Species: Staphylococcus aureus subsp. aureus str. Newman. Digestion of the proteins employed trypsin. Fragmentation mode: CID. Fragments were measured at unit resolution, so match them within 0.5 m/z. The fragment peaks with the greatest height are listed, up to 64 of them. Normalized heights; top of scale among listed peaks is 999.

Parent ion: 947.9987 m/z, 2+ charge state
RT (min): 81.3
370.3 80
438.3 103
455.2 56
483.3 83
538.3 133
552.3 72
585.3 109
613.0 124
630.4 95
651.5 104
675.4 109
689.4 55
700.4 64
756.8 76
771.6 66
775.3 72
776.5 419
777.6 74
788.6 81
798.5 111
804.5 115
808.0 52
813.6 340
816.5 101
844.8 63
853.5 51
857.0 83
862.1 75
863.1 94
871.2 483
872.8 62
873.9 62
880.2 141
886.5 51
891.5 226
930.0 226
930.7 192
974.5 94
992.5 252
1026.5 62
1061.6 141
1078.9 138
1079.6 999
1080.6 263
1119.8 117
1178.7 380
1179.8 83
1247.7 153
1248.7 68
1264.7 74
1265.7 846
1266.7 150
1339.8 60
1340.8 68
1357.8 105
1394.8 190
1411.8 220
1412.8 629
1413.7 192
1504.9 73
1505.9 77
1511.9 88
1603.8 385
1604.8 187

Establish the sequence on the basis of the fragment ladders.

The neutral mass of the precursor (m/z 947.9987, 2+) is 1893.983 Da.

Here is the y series, read from the C-terminus and starting from water plus a proton (19.018):
y(n) 538.3: +519.3 = a gap that this step does not resolve
y(n) 675.4: +137.1 = H
y(n) 776.5: +101.1 = T
y(n) 891.5: +115.0 = D
y(n) 992.5: +101.0 = T
y(n) 1079.6: +87.1 = S
y(n) 1178.7: +99.1 = V
y(n) 1265.7: +87.0 = S
y(n) 1412.8: +147.1 = F
y(n) 1511.9: +99.1 = V
The gap from the last y ion to the whole peptide (MH+) is 383.1, which corresponds to a gap that this step does not resolve

From the N-terminus, the b series, with one proton (1.007) as its origin:
b(n) 483.3: +482.3 = a gap that this step does not resolve
b(n) 630.4: +147.1 = F
b(n) 816.5: +186.1 = a gap consistent with W, or A + D, or E + G, or S + V
b(n) 1357.8: +541.3 = a gap that this step does not resolve
b(n) 1504.9: +147.1 = F
b(n) 1603.8: +98.9 = V
Remainder from the last b ion to MH+ minus water: 273.2 = a gap consistent with C(+57.02) + L/I, or S + W

The steps fix [gap 383.1]VFSVSTDTHFV[gap 273.2], where a mass stands for residues that they leave open.

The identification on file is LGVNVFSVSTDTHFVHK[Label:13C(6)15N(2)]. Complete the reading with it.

Gap 383.1 -> LGVN (383.217)
Gap 273.2 -> HK[Label:13C(6)15N(2)] (273.168)
Calculated mass 1893.983 Da; observed 1893.983 Da.

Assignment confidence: 0.99
Peak labels: y9 at 1079.6, y11 at 1265.7, y12 at 1412.8, b16 2+ at 871.2, y6 at 776.5, b15 at 1603.8, y10 at 1178.7, y14 2+ at 813.6, y9 isotope at 1080.6, y8 at 992.5, y7 at 891.5, y12 isotope at 1413.7, b15 isotope at 1604.8, y11-H2O at 1247.7, y11 isotope at 1266.7, y9-H2O at 1061.6, y4 at 538.3, y14-H2O 2+ at 804.5, b8-H2O at 798.5, y5 at 675.4, b13 at 1357.8, b8 at 816.5, b6 at 630.4, y8-H2O at 974.5, y15 2+ at 863.1, y13 at 1511.9, b5 at 483.3, y10 isotope at 1179.8, b14 isotope at 1505.9, y6 isotope at 777.6, b14 at 1504.9, b13-NH3 at 1340.8, b7-NH3 at 700.4, b13-H2O at 1339.8, a5 at 455.2, a7 at 689.4, b9-NH3 at 886.5